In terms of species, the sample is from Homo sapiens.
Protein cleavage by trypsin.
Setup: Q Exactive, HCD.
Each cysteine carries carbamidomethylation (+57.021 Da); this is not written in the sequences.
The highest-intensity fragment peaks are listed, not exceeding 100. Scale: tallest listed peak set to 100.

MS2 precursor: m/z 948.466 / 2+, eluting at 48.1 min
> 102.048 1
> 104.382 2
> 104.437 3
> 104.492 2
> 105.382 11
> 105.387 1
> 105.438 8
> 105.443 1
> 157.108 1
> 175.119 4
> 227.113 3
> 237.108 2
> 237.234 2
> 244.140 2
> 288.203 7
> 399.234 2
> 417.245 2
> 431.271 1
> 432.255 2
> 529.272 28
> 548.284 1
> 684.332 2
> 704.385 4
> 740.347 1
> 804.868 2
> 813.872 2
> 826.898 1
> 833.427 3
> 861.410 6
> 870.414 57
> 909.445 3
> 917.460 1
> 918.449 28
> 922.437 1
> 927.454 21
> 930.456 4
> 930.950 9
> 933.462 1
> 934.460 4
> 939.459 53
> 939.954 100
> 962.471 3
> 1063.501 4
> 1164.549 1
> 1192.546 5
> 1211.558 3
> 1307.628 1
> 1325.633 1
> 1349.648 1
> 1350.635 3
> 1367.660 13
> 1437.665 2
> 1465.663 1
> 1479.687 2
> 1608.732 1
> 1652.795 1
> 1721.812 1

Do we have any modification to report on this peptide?
No modification to report.

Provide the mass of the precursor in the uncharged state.
The calculation (m/z − 1.00728) × 2 returns 1894.917 Da.

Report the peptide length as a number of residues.
Its length is 15 residues.

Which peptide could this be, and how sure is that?
SRLGDLYEEEMRELR
ID confidence: 0.99

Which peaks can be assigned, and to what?
157.108,y1-H2O
175.119,y1
227.113,b2-NH3
244.140,b2
288.203,y2
399.234,y3-H2O
417.245,y3
529.272,b5
684.332,y10++
704.385,y5
740.347,b12++
804.868,b13++
826.898,y13++
833.427,y6
861.410,b14++
934.460,b8
939.459,precursor-H2O++
939.954,precursor-NH3++
962.471,y7
1063.501,b9
1164.549,a10
1192.546,b10
1349.648,y10-H2O
1350.635,y10-NH3
1367.660,y10
1465.663,y11-NH3
1479.687,b12
1608.732,b13
1652.795,y13
1721.812,b14

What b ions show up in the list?
b2, b5, b8, b9, b10, b12, b13 and b14.

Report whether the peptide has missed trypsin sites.
Missed after R2 and R12; count 2.